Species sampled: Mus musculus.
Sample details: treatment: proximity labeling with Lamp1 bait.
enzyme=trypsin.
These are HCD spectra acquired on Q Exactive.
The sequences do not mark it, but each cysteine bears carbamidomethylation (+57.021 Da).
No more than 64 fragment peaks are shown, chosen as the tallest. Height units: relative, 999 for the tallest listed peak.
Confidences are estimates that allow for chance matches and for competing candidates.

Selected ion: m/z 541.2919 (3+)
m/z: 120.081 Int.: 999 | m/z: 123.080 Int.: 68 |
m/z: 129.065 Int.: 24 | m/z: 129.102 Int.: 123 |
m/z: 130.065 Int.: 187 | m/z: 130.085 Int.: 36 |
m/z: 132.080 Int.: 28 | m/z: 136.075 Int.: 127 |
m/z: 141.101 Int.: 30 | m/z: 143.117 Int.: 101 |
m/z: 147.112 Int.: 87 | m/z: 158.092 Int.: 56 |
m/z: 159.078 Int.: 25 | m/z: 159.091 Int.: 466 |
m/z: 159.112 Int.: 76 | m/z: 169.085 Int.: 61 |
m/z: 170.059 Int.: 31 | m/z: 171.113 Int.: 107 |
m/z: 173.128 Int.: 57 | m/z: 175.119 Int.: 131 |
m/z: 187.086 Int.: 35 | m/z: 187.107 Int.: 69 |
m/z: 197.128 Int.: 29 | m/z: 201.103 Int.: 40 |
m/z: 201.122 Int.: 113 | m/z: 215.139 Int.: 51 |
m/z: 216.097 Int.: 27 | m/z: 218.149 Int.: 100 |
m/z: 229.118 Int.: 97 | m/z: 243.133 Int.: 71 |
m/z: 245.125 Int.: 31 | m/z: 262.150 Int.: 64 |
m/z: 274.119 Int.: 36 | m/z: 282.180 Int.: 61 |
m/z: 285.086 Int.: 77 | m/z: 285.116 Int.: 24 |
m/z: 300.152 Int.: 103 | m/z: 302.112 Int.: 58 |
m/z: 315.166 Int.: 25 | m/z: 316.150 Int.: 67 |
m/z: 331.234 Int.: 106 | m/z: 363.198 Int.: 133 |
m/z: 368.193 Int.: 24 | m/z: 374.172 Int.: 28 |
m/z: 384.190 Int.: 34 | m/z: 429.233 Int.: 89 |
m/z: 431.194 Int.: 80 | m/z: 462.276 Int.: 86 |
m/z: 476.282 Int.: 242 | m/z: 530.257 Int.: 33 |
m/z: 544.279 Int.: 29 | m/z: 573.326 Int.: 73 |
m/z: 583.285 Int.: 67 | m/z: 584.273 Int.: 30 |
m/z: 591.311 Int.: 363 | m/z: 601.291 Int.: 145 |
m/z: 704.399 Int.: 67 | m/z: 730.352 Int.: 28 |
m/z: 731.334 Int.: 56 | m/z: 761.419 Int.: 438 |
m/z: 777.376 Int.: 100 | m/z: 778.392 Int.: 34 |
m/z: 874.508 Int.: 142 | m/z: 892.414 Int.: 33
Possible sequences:
1. TNSVQAFLGLEMLAK, probability 99%
Elemental formula: C72H120N18O22S; Mass error: -0.4 ppm; Explained intensity: 59%; Backbone bonds with an ion: 11 of 14; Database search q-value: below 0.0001; Protein match: Synaptojanin-1 (Synj1, Q8CHC4); Protein positions: 390-404; Residues whose order the peaks leave open: T1-N2, S3-Q5
Fragment matches: Imm-F at 120.08; y1-H2O+ at 129.10; y1-NH3+ at 130.09; internal-LG-CO at 143.12; y1+ at 147.11; internal-SV-CO at 159.11; internal-LG at 171.11; internal-SV at 187.11; y2-NH3+ at 201.12; internal-LE-CO at 215.14; b2+ at 216.10; y2+ at 218.15; internal-LE at 243.13; b3-H2O+ at 285.12; internal-GLE at 300.15; internal-SVQ at 315.17; y3+ at 331.23; internal-LEM at 374.17; b4-H2O+ at 384.19; internal-GLEM at 431.19; y4+ at 462.28; b5+ at 530.26; b6-H2O+ at 583.29; y5+ at 591.31; b6+ at 601.29; y6+ at 704.40; b7-H2O+ at 730.35; b7-NH3+ at 731.33; y7+ at 761.42; y8+ at 874.51